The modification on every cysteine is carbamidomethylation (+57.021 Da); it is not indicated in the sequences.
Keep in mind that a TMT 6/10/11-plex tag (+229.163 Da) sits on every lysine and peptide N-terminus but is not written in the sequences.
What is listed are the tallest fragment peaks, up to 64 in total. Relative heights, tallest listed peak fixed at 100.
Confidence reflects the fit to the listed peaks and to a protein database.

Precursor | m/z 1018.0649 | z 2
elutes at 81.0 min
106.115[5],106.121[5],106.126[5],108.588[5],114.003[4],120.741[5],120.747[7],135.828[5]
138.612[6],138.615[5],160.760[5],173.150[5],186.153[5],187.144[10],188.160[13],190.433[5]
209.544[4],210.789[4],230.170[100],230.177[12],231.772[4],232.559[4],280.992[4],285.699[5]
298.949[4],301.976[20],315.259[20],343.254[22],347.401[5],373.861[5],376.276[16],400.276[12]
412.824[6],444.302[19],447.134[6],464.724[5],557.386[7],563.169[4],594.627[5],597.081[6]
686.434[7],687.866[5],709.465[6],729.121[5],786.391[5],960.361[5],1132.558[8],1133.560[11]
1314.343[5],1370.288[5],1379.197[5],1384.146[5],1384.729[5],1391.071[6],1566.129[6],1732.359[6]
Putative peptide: ITLETDDDVVSEIK - probable
PTMs: only the fixed ones
Calculated mass: 2034.1138 Da
Protein match: Splicing factor 3B subunit 3 (Sf3b3, Q9W0M7)
Location: 313-326
What each peak is:
106.115[5] (unknown),106.121[5] (unknown),106.126[5] (unknown),108.588[5] (unknown),114.003[4] (unknown),120.741[5] (unknown),120.747[7] (unknown),135.828[5] (unknown)
138.612[6] (unknown),138.615[5] (unknown),160.760[5] (unknown),173.150[5] (unknown),186.153[5] (unknown),187.144[10] (unknown),188.160[13] (unknown),190.433[5] (unknown)
209.544[4] (unknown),210.789[4] (unknown),230.170[100] (whole tag),230.177[12] (unknown),231.772[4] (unknown),232.559[4] (unknown),280.992[4] (unknown),285.699[5] (unknown)
298.949[4] (unknown),301.976[20] (unknown),315.259[20] (a1),343.254[22] (b1),347.401[5] (unknown),373.861[5] (unknown),376.276[16] (y1),400.276[12] (unknown)
412.824[6] (unknown),444.302[19] (b2),447.134[6] (internal TDDD),464.724[5] (unknown),557.386[7] (b3),563.169[4] (unknown),594.627[5] (unknown),597.081[6] (unknown)
686.434[7] (b4),687.866[5] (unknown),709.465[6] (unknown),729.121[5] (unknown),786.391[5] (unknown),960.361[5] (unknown),1132.558[8] (b8),1133.560[11] (b8 isotope)
1314.343[5] (unknown),1370.288[5] (unknown),1379.197[5] (unknown),1384.146[5] (unknown),1384.729[5] (unknown),1391.071[6] (unknown),1566.129[6] (unknown),1732.359[6] (unknown)

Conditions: The sample material stems from Drosophila melanogaster. Conditions of this sample: material: whole embryos; time: 3-5 h after egg laying (post-MZT); extract: iPOND streptavidin pull-down of EdU-labelled nascent chromatin; multiplexed conditions: EdU pulse and thymidine chase replicates. Peptides were produced with trypsin as the protease. The data were collected using HCD fragmentation.